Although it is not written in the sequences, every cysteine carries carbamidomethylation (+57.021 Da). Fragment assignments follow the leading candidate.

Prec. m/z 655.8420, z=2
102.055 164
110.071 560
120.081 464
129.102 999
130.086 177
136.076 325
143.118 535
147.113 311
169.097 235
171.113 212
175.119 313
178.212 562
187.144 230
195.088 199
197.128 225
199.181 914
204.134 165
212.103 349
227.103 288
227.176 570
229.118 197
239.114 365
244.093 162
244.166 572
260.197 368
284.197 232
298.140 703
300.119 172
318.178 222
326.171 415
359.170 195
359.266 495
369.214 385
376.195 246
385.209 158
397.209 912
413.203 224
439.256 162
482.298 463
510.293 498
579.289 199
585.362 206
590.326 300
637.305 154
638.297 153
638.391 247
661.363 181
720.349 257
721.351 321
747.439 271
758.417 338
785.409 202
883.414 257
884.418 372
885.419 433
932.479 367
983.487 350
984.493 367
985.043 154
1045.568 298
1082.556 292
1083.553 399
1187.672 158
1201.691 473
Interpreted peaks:
- 147.113: y1 +K
- 397.209: y3 +SY
- 510.293: y4 +L
- 638.391: y5 +K
- 227.176: b2 +LL
- 129.102: y1-H2O
- 130.086: y1-NH3
- 984.493: b9-NH3
- 199.181: a2
- 102.055: imm E
- 136.076: imm Y
Candidate peptides:
1. LLESN(deam)DKLSYK 0.80
2. LLESNDKLSYK at M+1 0.20
The 1 Da shift has two readings: isotope or deamidation.

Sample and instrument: organism=Borreliella burgdorferi.